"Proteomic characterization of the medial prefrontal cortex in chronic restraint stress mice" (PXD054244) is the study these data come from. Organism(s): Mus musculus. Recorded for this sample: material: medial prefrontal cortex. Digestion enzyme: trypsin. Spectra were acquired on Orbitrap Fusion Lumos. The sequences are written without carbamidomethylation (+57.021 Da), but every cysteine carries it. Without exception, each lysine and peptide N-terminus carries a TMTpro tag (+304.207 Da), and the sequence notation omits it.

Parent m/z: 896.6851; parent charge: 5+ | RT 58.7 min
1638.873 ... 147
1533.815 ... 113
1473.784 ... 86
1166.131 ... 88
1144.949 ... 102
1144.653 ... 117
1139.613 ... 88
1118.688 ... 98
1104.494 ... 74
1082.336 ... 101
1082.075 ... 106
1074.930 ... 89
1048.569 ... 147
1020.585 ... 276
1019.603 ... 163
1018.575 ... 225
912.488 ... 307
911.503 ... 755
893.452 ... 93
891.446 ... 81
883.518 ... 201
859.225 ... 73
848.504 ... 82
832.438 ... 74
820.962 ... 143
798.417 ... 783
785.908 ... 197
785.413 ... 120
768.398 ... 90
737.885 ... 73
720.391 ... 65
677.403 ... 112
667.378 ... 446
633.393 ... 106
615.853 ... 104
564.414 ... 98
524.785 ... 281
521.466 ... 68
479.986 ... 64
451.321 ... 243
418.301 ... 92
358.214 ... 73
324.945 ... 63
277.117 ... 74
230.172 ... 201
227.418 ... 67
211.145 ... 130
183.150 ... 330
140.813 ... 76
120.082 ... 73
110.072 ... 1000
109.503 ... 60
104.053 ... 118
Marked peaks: 104.053: Imm-M, 110.072: Imm-H, 120.082: Imm-F, 183.150: internal PI-28, 211.145: internal PI, 277.117: internal FE, 358.214: internal PIF, 524.785: b6^2+, 633.393: y8^2+, 667.378: b3, 798.417: b4, 820.962: y11^2+, 832.438: b11^2+, 848.504: y16^3+, 911.503: b5, 1048.569: b6
Interpretation: FSQMLHPIFEEASDVIKEEYPDKNQVVFAR 0.90
Mods: only the fixed ones | Formula: C186[13C]21H319N43[15N]6O58S | Theoretical neutral mass: 4478.3766 Da | Matched intensity: 51% | Backbone bonds with an ion: 8 of 29 | Taxon: Mus musculus | Measured neutral mass: 4478.389 Da